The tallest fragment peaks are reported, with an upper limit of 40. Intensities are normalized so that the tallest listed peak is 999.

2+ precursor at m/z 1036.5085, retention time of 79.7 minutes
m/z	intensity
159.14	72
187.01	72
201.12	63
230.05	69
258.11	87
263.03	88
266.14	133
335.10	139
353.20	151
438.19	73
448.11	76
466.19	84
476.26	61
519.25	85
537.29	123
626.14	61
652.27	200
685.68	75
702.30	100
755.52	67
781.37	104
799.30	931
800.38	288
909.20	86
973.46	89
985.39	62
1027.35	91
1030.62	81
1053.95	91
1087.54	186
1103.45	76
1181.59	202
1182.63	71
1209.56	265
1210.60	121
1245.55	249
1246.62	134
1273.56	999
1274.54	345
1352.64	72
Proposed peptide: GLSLGM[Oxidation]RLENWPPASIADE, good
Modifications: oxidation on M6 | Formula: C90H142N24O30S | Error: -1.0 ppm | Explained intensity: 62% | Cleavages seen: 6 of 18 | Order not fixed by the main ion series: G1-S3, L4-E9, P13-A17, D18-E19
Identified fragments:
- y2, 263.03
- y7, 702.30
- y8, 799.30
- y9, 985.39
- b3, 258.11
- b9, 973.46
- b10, 1087.54
- b11, 1273.56
- y8-H2O, 781.37
- b4-H2O, 353.20
- b12-H2O, 1352.64
- a3, 230.05
- a11, 1245.55
- p-H2O++, 1027.35
- W immonium, 159.14
- y8 isotope, 800.38
- b11 isotope, 1274.54

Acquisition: Proteins were cut into peptides with trypsin. Peptides were fragmented with HCD and the spectra were recorded on Orbitrap Fusion. Low-resolution MS/MS; allow 0.5 m/z on fragment masses.